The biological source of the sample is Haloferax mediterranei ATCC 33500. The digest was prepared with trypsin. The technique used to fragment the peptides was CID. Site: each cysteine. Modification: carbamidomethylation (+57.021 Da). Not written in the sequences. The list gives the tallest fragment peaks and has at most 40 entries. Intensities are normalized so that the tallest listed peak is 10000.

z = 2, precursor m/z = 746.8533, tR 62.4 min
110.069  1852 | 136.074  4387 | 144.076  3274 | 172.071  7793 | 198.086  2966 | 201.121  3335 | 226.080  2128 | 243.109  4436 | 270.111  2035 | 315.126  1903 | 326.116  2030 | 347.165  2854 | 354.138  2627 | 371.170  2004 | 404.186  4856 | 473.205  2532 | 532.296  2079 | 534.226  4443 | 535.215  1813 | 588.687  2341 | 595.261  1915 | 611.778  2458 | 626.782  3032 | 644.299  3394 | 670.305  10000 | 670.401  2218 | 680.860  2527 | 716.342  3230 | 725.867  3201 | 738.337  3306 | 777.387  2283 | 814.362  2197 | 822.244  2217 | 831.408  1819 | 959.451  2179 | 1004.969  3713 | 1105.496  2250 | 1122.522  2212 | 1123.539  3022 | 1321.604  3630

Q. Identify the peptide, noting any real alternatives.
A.
1. (+43.01)-QAQYQQWLGGDR (confidence 0.90)

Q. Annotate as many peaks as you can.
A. 347.165 is y3, 404.186 is y4, 831.408 is y7, 959.451 is y8, 1122.522 is y9, 1321.604 is y11, 172.071 is b1, 243.109 is b2, 371.170 is b3, 534.226 is b4, 1105.496 is y9-NH3, 226.080 is b2-NH3, 354.138 is b3-NH3, 144.076 is a1, 738.337 is precursor-NH3(2+), 136.074 is imm Y

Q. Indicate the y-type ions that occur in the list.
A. y3, y4, y7, y8, y9 and y11.